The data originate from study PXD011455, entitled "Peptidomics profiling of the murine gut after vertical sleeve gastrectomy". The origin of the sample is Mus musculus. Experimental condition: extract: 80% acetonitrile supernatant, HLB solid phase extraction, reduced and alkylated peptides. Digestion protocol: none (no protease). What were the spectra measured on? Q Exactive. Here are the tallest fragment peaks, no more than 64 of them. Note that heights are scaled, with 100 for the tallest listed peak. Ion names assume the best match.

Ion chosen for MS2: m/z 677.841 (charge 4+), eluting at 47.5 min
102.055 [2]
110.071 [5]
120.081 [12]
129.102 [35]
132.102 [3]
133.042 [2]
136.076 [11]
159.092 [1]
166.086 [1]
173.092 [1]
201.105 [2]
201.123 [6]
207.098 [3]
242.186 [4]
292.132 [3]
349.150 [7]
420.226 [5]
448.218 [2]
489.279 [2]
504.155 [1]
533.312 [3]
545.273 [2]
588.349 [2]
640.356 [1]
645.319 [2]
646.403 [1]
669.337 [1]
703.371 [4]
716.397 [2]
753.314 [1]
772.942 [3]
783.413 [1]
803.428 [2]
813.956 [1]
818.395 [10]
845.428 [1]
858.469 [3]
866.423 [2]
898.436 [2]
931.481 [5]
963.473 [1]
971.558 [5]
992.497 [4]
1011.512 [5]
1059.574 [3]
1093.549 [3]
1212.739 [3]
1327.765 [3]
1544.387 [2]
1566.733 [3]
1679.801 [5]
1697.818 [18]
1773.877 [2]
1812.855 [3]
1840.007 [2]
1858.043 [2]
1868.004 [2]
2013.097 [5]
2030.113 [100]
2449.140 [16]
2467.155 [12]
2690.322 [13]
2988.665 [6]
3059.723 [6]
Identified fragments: 102.06 imm E, 110.07 imm H, 120.08 imm F, 132.10 y1, 242.19 b2, 716.40 y6, 783.41 b6, 845.43 y7, 963.47 y16^2, 992.50 y8, 1011.51 b8, 1093.55 y9, 1679.80 y14-H2O, 1697.82 y14, 1812.86 y15, 2449.14 y20-H2O, 2467.16 y20
Interpretation: LKQFEHLDPQNQHTFEARDLEL
Confidence in the match: 90%
Mods: none; Backbone bonds with an ion: 9 of 21; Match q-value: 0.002; Source protein: Nucleobindin-1 (Nucb1, Q02819); Observed mass: 2707.335 Da